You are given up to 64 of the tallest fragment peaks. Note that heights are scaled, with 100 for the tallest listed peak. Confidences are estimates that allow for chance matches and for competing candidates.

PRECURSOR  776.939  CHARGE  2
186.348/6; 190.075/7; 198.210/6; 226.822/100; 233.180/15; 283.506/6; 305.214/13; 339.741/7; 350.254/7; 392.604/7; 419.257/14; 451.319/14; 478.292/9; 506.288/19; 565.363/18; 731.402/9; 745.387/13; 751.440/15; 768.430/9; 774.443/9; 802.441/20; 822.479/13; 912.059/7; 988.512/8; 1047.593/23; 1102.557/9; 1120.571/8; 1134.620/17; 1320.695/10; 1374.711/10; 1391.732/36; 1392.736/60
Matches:
1. [+304.2071]-NSPQAWNK[+304.2071] (confident)
PTMs: a TMTpro tag on the N-terminus and a TMTpro tag on K8; Share of listed intensity explained: 42%; Backbone bonds with an ion: 6 of 7; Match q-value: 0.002; Residues whose order the peaks leave open: P3-Q4
Assignments:
186.348/6 (?); 190.075/7 (?); 198.210/6 (?); 226.822/100 (?); 233.180/15 (?); 283.506/6 (?); 305.214/13 (cleaved tag); 339.741/7 (?); 350.254/7 (?); 392.604/7 (?); 419.257/14 (b1); 451.319/14 (y1); 478.292/9 (a2); 506.288/19 (b2); 565.363/18 (y2); 731.402/9 (b4); 745.387/13 (?); 751.440/15 (y3); 768.430/9 (p-NH3++); 774.443/9 (a5); 802.441/20 (b5); 822.479/13 (y4); 912.059/7 (?); 988.512/8 (b6); 1047.593/23 (y6); 1102.557/9 (b7); 1120.571/8 (?); 1134.620/17 (y7); 1320.695/10 (?); 1374.711/10 (?); 1391.732/36 (?); 1392.736/60 (?)

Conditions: Digestion protease: trypsin. Instrument of acquisition: Orbitrap Fusion Lumos.